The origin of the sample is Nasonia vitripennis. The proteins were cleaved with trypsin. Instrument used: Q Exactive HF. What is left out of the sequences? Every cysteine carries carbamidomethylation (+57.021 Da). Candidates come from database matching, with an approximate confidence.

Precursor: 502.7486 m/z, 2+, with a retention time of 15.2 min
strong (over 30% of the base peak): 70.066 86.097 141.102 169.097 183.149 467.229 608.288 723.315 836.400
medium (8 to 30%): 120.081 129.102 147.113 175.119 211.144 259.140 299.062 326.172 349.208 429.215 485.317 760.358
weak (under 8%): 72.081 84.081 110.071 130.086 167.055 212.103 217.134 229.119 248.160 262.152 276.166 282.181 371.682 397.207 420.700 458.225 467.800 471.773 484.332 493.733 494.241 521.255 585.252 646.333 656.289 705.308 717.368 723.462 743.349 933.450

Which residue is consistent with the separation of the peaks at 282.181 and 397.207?
Between the peaks lies a gap of 115.026, matching aspartate (D), for which the residue mass is 115.027.

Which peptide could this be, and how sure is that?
{"APLDSGDTTK": 0.99}

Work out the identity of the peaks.
467.229 y9(2+), 723.315 y7, 70.066 immonium P, 141.102 a2, 169.097 b2, 836.400 y8, 183.149 internal PL-CO, 608.288 y6, 86.097 immonium L/I, 129.102 y1-H2O, 147.113 y1, 211.144 internal PL, 349.208 y3, 326.172 internal PLD, 84.081 immonium K-NH3, 397.207 b4, 130.086 y1-NH3, 458.225 y9-H2O(2+), 282.181 b3, 248.160 y2, 521.255 y5, 585.252 internal PLDSGD, 933.450 y9, 705.308 y7-H2O, 656.289 b7, 229.119 internal LD

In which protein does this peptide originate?
Leucine-rich PPR motif-containing protein, mitochondrial (A0A7M7LV84), residues 831 to 840.

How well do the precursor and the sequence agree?
Theoretical m/z 502.7484; mass error +0.4 ppm.

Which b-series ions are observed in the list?
b2, b3, b4 and b7.

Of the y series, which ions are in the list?
y1, y2, y3, y5, y6, y7, y8 and y9.